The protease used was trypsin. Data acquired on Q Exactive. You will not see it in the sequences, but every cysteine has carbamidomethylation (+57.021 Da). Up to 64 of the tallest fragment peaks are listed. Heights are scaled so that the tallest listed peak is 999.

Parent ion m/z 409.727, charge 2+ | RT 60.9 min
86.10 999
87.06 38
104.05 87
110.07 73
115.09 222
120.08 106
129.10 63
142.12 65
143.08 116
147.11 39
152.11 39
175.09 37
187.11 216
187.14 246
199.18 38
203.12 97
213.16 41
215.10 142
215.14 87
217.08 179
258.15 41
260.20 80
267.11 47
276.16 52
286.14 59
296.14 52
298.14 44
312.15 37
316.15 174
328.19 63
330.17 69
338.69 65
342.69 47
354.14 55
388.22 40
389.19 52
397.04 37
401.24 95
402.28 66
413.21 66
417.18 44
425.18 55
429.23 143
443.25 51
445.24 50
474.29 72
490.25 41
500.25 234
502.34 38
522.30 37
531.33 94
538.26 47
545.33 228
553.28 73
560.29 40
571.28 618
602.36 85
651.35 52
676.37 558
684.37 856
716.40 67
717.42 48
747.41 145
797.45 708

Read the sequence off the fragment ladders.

The precursor appears at m/z 409.727 with charge 2+; its neutral mass is 817.439 Da.

y ions in order from the C-terminus, measured from water plus a proton (19.018):
y1 147.11: +128.09 = K
y2 260.20: +113.09 = L/I
y4 474.29: +214.09 = a gap that fits D + V (order open)
y5 545.33: +71.04 = A
y6 676.37: +131.04 = M
y7 747.41: +71.04 = A
Remaining mass between the last y ion and MH+: 71.04 = A

Together the steps give AAMA{214.09}LK, with each open stretch written as its mass. Read L as L or I.

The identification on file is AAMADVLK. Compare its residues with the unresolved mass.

Gap 214.09 -> DV (214.095)
The peptide's calculated mass is 817.437 Da.

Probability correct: 99%
What each peak is: 147.11: y1 +K | 260.20: y2 +L | 474.29: y4 +DV | 545.33: y5 +A | 676.37: y6 +M | 338.69: y6^2 | 747.41: y7 +A | 143.08: b2 +AA | 129.10: y1-H2O | 115.09: a2 | 286.14: int(ADV) | 328.19: int(DVL) | 86.10: L/I immonium | 104.05: M immonium
Apparently also in the isolation window: LTDVLLASHEK (3+, m/z 409.23): 215.14: b2 | 276.16: y2 | 330.17: b3 | 413.21: y3 | 429.23: b4 | 500.25: y4 | 571.28: y5 | 684.37: y6 | 797.45: y7